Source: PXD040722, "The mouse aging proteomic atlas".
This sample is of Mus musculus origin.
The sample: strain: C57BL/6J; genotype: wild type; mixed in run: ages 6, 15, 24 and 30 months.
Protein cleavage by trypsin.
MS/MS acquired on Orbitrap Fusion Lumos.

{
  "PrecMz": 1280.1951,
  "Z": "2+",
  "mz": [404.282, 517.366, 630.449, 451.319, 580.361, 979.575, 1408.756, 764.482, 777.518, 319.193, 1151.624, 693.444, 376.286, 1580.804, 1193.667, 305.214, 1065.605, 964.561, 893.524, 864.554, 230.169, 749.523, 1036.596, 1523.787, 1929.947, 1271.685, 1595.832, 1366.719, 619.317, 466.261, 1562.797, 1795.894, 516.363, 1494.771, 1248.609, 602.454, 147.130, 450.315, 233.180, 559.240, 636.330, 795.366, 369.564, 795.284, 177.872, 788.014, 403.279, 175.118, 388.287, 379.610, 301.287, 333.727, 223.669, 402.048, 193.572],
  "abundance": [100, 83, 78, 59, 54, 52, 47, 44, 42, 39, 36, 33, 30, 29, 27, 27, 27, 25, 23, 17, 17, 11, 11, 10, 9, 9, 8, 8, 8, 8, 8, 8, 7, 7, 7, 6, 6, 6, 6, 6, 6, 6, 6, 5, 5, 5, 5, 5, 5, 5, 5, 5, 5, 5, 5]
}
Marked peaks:
451.319,y1 +K(+304.21)
580.361,y2 +E
693.444,y3 +I
764.482,y4 +A
893.524,y5 +E
964.561,y6 +A
1065.605,y7 +T
1193.667,y9 +GA
1408.756,y11 +SQ
1523.787,y12 +N(+0.98)
1580.804,y13 +G
1929.947,y16 +FSD
404.282,b1 +(+304.21)-V
517.366,b2 +L
630.449,b3 +L
777.518,b4 +F
864.554,b5 +S
979.575,b6 +D
1036.596,b7 +G
1151.624,b8 +N(+0.98)
1366.719,b10 +SQ
1494.771,b12 +GA
1595.832,b13 +T
1795.894,b15 +AE
1562.797,y13-H2O
376.286,a1
602.454,a3
749.523,a4
1271.685,prec-NH3^2
305.214,tag ion
Proposed peptides:
#1 (+304.21)-VLLFSDGN(+0.98)SQGATAEAIEK(+304.21) | confident
PTMs: a TMTpro tag on the N-terminus, deamidation on N8 and a TMTpro tag on K19; Intensity explained: 83%; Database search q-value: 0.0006; Protein: Collagen alpha-1(VI) chain (Col6a1, Q04857); Organism: Mus musculus; Neutral mass: 2558.376 Da; Residues the ladder does not order: S9-Q10, G11-A12